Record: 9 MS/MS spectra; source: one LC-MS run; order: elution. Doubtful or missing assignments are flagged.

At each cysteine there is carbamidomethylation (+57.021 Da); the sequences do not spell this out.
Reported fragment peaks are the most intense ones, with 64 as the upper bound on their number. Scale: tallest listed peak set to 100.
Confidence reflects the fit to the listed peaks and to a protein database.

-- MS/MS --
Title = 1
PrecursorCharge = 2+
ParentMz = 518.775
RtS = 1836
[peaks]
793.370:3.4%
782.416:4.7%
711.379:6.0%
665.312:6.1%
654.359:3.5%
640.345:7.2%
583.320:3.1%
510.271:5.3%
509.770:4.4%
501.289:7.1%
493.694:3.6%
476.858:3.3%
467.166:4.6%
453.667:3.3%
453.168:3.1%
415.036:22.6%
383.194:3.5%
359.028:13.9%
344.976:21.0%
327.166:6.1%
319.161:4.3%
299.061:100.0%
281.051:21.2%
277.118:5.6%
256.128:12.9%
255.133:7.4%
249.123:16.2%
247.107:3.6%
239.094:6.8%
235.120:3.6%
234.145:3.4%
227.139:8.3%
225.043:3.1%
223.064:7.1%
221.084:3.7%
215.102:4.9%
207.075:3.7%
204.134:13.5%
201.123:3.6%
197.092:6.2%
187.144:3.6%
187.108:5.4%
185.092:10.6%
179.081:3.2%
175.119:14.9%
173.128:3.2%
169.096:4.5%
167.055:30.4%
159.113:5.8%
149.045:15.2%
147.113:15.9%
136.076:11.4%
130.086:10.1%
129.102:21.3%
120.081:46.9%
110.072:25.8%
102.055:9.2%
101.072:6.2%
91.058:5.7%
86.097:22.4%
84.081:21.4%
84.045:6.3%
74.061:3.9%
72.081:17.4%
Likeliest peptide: [Delta:H(2)C(2)]-VEQHVVDGK
Probability: 0.65
Alternative assignments: -
Fragment assignments: 110.072 [imm(H)], 84.081 [imm(K-NH3)], 129.102 [y1-H2O], 72.081 [imm(V)], 147.113 [y1], 204.134 [y2], 130.086 [y1-NH3], 102.055 [imm(E)], 227.139 [a2], 255.133 [b2], 84.045 [imm(E-H2O)], 101.072 [imm(Q)], 187.108 [y2-NH3], 510.271 [precursor-H2O^2+ iso1], 782.416 [y7], 509.770 [precursor-H2O^2+], 319.161 [y3], 383.194 [b3], 654.359 [y6]

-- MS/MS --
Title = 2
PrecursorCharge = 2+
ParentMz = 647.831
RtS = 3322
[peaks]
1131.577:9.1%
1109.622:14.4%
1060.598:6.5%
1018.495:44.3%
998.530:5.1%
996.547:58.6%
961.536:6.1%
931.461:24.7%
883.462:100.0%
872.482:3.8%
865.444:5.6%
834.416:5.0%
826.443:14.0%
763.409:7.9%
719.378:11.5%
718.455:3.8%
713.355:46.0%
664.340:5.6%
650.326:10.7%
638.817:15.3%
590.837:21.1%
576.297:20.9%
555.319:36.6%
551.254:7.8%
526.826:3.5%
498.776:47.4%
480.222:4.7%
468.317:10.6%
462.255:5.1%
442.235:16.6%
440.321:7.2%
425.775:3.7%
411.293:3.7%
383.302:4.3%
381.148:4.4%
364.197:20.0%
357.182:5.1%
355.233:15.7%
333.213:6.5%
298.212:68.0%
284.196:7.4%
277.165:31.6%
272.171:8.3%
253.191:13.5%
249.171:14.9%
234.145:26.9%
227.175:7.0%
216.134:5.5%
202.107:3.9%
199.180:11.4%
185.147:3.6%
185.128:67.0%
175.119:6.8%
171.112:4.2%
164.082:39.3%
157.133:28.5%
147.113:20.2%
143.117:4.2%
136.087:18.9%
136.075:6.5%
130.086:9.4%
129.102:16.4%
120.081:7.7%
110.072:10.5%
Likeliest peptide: [Delta:H(2)C(2)]-HLSPDGQYVPR
Probability: 0.80
Alternative assignments: -
Fragment assignments: 1018.495 [y9], 164.082 [b1], 277.165 [b2], 931.461 [y8], 364.197 [b3], 136.087 [a1], 249.171 [a2], 719.378 [y6], 110.072 [imm(H)], 1131.577 [y10], 272.171 [y2], 175.119 [y1], 136.075 [imm(Y)], 834.416 [y7]

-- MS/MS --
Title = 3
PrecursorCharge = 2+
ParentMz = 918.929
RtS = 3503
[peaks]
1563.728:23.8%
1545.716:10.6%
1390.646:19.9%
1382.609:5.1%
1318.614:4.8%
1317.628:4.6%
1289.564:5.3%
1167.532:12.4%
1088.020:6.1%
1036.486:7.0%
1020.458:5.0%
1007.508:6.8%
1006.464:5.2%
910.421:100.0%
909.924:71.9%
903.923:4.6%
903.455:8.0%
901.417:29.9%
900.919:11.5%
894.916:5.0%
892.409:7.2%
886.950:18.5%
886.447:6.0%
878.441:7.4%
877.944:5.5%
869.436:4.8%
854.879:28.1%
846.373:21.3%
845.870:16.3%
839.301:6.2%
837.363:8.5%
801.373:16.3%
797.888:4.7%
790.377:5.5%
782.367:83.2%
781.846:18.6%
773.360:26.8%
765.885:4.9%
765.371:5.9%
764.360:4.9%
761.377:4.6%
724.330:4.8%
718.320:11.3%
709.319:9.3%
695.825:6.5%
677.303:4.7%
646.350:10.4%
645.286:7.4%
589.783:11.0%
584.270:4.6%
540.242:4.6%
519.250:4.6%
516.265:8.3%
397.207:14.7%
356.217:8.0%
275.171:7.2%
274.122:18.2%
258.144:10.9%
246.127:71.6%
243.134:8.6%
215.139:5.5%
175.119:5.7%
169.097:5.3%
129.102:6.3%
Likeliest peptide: unidentified

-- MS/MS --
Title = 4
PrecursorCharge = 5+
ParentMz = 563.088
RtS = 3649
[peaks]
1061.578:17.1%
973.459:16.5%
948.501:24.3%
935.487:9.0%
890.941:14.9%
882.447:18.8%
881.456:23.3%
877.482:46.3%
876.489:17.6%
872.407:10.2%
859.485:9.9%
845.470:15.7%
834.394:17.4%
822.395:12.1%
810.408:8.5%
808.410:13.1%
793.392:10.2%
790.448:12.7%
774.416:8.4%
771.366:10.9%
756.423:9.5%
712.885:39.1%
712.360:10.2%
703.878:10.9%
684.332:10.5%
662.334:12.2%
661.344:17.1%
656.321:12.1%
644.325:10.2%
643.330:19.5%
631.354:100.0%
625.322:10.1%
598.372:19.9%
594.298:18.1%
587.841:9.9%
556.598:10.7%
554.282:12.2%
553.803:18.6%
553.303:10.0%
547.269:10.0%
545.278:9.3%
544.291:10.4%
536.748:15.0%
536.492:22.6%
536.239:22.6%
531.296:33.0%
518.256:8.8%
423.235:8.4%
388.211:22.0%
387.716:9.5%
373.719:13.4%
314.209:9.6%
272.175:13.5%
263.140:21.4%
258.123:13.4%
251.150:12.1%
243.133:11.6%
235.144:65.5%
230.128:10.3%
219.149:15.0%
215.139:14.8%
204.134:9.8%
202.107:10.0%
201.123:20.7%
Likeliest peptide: LHHVSSLAWLDEHTLVTTSHDAS[Formyl]VK
Probability: 0.85
Alternative assignments: -
Modified residues: formylation on S23 | Explained intensity: 26% | Residues the ladder does not order: L1-H2, V4-S6, H13-V16, D21-K25
Fragment assignments: 388.211 [b3], 643.330 [b6-H2O], 594.298 [y16^3+], 834.394 [y15^2+], 661.344 [b6], 973.459 [y9], 845.470 [b8], 890.941 [y16^2+], 251.150 [b2], 656.321 [y17^3+], 771.366 [y7], 556.598 [y15^3+], 684.332 [y6], 872.407 [y8], 712.360 [y13^2+], 547.269 [y5], 314.209 [TLV internal], 387.716 [b7^2+], 756.423 [b7-H2O], 518.256 [y14^3+], 774.416 [b7], 423.235 [b8^2+]

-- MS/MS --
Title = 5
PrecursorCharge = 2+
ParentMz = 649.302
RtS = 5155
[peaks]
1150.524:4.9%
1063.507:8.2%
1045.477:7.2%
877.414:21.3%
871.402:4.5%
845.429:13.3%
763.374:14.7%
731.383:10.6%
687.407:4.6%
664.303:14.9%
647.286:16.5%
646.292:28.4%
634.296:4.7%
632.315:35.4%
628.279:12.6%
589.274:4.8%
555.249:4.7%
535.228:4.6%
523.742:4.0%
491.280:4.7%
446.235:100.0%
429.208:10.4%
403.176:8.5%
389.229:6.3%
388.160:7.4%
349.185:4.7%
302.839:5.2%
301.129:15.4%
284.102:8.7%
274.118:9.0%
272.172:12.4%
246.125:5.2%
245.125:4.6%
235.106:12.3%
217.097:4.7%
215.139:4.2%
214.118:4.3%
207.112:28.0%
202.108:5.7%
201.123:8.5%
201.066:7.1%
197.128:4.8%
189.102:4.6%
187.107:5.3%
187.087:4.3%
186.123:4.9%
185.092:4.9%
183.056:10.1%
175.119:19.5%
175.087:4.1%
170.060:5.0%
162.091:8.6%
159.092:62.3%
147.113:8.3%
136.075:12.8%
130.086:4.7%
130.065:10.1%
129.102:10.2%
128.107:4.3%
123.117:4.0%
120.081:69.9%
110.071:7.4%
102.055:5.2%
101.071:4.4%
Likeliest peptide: FSWNVW[Dioxidation]PSSR
Probability: 0.90
Alternative assignments: -
Modified residues: dioxidation on W6 | Explained intensity: 62% | Residues the ladder does not order: none
Fragment assignments: 446.235 [y4], 120.081 [imm(F)], 159.092 [imm(W)], 646.292 [y5-H2O], 207.112 [a2], 877.414 [y7], 175.119 [y1], 301.129 [WN internal], 664.303 [y5], 763.374 [y6], 235.106 [b2], 429.208 [y4-NH3], 274.118 [SW internal], 403.176 [b3-H2O], 388.160 [SWN internal], 1045.477 [y8-H2O], 246.125 [SW-CO internal], 186.123 [NV-CO internal], 185.092 [PS internal], 1150.524 [y9], 634.296 [b5], 349.185 [y3], 217.097 [b2-H2O], 245.125 [y2-NH3], 535.228 [b4], 214.118 [NV internal], 523.742 [y8-NH3^2+]

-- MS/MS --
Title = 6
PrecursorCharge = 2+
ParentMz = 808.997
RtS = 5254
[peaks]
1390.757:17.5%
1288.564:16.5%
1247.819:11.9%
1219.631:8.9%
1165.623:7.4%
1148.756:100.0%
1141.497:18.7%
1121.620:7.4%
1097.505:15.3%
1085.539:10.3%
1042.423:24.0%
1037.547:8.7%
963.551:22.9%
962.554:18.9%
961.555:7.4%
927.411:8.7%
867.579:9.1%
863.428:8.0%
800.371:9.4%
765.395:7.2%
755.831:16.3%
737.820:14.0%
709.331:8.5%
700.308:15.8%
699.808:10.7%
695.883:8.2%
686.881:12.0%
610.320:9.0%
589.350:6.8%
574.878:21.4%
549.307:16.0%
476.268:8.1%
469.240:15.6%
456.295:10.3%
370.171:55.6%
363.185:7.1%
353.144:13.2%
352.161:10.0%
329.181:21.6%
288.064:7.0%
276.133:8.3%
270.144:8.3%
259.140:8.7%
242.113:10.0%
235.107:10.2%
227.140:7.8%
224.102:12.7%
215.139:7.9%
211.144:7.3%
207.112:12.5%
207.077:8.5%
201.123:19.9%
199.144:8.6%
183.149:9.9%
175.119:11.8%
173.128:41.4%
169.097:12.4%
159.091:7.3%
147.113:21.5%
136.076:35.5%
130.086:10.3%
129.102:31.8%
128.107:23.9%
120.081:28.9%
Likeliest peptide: [Acetyl]-QAQVPLAAVIKPLAR
Probability: 0.40
Alternative assignments: -
Fragment assignments: 1148.756 [y11], 370.171 [b3], 574.878 [y11^2+], 469.240 [b4], 353.144 [b3-NH3], 224.102 [b2-H2O], 1247.819 [y12], 175.119 [y1], 456.295 [y4], 352.161 [b3-H2O], 242.113 [b2], 867.579 [y8]

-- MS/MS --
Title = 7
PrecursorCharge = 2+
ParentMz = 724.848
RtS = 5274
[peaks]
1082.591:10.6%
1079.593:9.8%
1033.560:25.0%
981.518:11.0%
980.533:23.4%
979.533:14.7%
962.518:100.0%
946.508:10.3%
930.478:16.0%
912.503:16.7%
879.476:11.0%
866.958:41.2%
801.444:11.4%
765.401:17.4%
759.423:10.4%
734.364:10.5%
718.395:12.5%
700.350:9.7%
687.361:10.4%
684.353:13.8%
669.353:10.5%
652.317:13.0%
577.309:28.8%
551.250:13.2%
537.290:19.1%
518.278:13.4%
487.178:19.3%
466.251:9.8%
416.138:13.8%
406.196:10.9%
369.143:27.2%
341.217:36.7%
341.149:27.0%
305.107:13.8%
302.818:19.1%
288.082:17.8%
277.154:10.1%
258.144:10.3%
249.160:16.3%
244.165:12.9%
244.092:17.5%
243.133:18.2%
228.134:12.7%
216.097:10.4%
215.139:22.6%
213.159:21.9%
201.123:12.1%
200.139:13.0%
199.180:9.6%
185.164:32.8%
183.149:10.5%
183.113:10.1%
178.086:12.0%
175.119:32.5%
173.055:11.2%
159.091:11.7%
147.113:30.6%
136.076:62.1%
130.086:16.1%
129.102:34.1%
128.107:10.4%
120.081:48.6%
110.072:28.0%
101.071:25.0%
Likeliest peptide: DGDQAPFSLLEEK
Probability: 0.99
Alternative assignments: -
Modified residues: none | Explained intensity: 30% | Residues the ladder does not order: D1-G2, P6-F7, S8-L9, L10-E12
Fragment assignments: 962.518 [y8], 120.081 [imm(F)], 129.102 [y1-H2O], 147.113 [y1], 1033.560 [y9], 101.071 [imm(Q)], 487.178 [b5], 288.082 [b3], 130.086 [y1-NH3], 416.138 [b4], 518.278 [y4], 718.395 [y6], 173.055 [b2], 258.144 [y2-H2O]

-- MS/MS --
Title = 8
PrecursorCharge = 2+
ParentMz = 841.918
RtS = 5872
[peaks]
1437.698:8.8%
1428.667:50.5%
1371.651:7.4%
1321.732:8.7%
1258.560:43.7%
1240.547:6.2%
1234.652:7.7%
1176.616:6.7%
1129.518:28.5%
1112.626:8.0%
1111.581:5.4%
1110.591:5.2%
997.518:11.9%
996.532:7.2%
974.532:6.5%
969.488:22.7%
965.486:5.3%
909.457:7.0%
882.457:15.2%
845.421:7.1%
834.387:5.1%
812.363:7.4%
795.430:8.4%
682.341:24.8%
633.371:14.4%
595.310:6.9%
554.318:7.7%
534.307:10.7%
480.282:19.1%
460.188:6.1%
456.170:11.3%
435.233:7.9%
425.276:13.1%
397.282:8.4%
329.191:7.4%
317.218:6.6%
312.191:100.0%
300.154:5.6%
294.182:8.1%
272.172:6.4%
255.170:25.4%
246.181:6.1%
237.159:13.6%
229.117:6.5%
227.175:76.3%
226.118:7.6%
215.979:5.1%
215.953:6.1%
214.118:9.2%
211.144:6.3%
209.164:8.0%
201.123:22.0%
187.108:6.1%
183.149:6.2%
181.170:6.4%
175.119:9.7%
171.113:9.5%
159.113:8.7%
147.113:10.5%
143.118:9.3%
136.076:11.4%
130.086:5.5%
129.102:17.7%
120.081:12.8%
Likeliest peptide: [Acetyl]-VIGIECSSISDYAVK
Probability: 0.80
Alternative assignments: -
Fragment assignments: 312.191 [b3], 227.175 [a2], 1428.667 [y13], 1258.560 [y11], 1129.518 [y10], 255.170 [b2], 682.341 [y6], 969.488 [y9], 201.123 [SI internal], 480.282 [y4], 129.102 [y1-H2O], 882.457 [y8], 237.159 [b2-H2O], 425.276 [b4], 136.076 [imm(Y)], 147.113 [y1], 171.113 [IG internal], 143.118 [IG-CO internal], 795.430 [y7], 397.282 [a4], 294.182 [b3-H2O], 554.318 [b5], 1371.651 [y12], 595.310 [y5], 317.218 [y3], 1240.547 [y11-H2O], 460.188 [GIEC internal], 246.181 [y2], 300.154 [GIE internal], 130.086 [y1-NH3]

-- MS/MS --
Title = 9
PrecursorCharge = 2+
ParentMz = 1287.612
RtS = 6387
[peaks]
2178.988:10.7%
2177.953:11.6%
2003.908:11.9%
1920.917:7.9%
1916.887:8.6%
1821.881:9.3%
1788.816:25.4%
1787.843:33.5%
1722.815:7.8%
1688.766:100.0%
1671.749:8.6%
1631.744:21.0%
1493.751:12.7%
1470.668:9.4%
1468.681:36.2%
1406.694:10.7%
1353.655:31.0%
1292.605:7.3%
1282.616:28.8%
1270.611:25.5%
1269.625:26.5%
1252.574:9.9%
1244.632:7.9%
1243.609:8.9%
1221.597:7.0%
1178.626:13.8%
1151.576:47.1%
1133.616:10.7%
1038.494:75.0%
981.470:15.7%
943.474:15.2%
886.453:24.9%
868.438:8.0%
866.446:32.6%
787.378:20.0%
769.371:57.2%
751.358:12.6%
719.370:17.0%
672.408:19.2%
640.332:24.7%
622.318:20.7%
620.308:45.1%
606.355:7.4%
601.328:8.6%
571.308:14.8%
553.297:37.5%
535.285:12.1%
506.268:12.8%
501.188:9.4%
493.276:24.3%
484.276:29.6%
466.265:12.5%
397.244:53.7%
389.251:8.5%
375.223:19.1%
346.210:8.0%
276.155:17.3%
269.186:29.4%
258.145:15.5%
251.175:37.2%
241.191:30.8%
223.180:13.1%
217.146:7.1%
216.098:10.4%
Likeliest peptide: [Acetyl]-ILQSSSEVGYDAMLGDFVNMVEK
Probability: 0.90
Alternative assignments: -
Modified residues: acetylation on the N-terminus | Explained intensity: 73% | Residues the ladder does not order: I1-L2, E22-K23
Fragment assignments: 1688.766 [y15], 1038.494 [y9], 769.371 [b7-H2O], 397.244 [b3], 1151.576 [y10], 620.308 [y5], 553.297 [b5-H2O], 251.175 [b2-H2O], 1468.681 [y13], 1787.843 [y16], 866.446 [y7], 1353.655 [y12], 241.191 [a2], 484.276 [b4], 269.186 [b2], 1282.616 [y11], 886.453 [b8], 640.332 [b6-H2O], 1631.744 [y14], 787.378 [b7], 375.223 [y3], 276.155 [y2], 719.370 [y6], 981.470 [y8], 258.145 [y2-H2O], 943.474 [b9], 571.308 [b5], 506.268 [y4], 466.265 [b4-H2O], 2003.908 [y18], 216.098 [QS internal], 1671.749 [y15-NH3], 1916.887 [y17], 868.438 [b8-H2O], 1292.605 [b12]

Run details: Species of origin: Mus musculus. Sample details: strain: C57BL/6; material: jejunum enterocytes. Proteins were cut into peptides with trypsin. The method of fragmentation was HCD.